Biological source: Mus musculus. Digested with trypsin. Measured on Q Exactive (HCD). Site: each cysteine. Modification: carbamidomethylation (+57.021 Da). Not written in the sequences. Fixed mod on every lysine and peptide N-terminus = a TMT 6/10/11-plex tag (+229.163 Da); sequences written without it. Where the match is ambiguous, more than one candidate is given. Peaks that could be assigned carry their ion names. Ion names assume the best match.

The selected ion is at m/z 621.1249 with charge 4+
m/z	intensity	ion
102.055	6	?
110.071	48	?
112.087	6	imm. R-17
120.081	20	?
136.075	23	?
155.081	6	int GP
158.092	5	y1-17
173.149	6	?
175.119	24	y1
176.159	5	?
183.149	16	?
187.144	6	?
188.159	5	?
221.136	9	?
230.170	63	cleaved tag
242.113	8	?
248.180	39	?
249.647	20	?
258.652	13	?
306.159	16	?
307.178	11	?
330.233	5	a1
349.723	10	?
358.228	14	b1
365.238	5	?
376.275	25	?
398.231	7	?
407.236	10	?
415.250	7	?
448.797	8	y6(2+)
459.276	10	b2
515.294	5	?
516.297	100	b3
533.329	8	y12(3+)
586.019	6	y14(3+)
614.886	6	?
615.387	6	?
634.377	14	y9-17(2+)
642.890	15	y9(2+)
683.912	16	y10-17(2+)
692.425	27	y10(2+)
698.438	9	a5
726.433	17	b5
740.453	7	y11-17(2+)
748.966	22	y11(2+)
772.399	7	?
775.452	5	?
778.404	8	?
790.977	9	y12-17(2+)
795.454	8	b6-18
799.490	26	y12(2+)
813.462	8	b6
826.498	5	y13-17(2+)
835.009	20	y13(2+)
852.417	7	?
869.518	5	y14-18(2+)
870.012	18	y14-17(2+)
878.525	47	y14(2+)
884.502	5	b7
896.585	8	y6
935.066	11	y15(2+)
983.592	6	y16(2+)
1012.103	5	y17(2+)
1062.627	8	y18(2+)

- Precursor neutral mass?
  The neutral mass is 2480.470 Da, from (m/z − 1.00728) × 4.

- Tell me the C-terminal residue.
  Arginine, R.

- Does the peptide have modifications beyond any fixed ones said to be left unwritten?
  No reportable modification.

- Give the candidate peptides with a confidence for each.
  QTGPISATLVMTRPIKGPR
Posterior probability: 99%

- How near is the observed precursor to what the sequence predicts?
  The calculated m/z is 621.1239, so the error is +1.5 ppm.

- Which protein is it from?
  Fibulin-5 (Fbln5, Q9WVH9), residues 396 to 414.